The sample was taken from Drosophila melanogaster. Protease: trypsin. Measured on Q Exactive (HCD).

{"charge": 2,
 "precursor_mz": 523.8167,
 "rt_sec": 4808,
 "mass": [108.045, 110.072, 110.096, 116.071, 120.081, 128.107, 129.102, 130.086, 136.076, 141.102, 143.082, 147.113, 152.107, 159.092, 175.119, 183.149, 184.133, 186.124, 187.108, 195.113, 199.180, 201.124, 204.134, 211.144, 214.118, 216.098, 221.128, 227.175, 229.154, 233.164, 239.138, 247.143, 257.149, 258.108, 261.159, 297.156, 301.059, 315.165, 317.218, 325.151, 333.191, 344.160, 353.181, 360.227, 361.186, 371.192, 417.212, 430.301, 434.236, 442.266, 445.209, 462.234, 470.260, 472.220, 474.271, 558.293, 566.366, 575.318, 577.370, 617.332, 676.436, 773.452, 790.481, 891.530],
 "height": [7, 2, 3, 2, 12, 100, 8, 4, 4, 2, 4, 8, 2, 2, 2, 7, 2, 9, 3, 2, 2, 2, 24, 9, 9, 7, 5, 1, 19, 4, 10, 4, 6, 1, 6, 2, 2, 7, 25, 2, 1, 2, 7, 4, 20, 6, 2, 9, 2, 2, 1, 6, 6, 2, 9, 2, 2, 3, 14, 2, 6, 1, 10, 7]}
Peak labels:
| m/z | ion |
|---|---|
| 147.11 | y1 +K |
| 204.13 | y2 +G |
| 317.22 | y3 +I |
| 430.30 | y4 +I |
| 577.37 | y5 +F |
| 676.44 | y6 +V |
| 790.48 | y7 +N |
| 891.53 | y8 +T |
| 257.15 | b2 +(+42.01)-LT |
| 371.19 | b3 +N |
| 470.26 | b4 +V |
| 617.33 | b5 +F |
| 129.10 | y1-H2O |
| 130.09 | y1-NH3 |
| 186.12 | y2-H2O |
| 187.11 | y2-NH3 |
| 773.45 | y7-NH3 |
| 239.14 | b2-H2O |
| 353.18 | b3-H2O |
| 128.11 | a1 |
| 229.15 | a2 |
| 442.27 | a4 |
| 199.18 | internal II-CO |
| 214.12 | internal NV |
| 216.10 | internal TN |
| 227.18 | internal II |
| 233.16 | internal FI-CO |
| 247.14 | internal VF |
| 261.16 | internal FI |
| 297.16 | internal TNV-H2O |
| 315.17 | internal TNV |
| 360.23 | internal VFI |
| 361.19 | internal NVF |
| 462.23 | internal TNVF |
| 474.27 | internal NVFI |
| 120.08 | immonium F |
Assignment: (+42.01)-LTNVFIIGK
Confidence: 0.90
Modified residues: acetylation on the N-terminus
Chemical formula: C50H83N11O13
Calculated mass: 1045.6172 Da
Matched intensity: 83%
Bonds covered: 8 of 8
Protein match: Small ribosomal subunit protein eS4 (RpS4, P41042)
Measured neutral mass: 1045.619 Da
Order taken from the database: none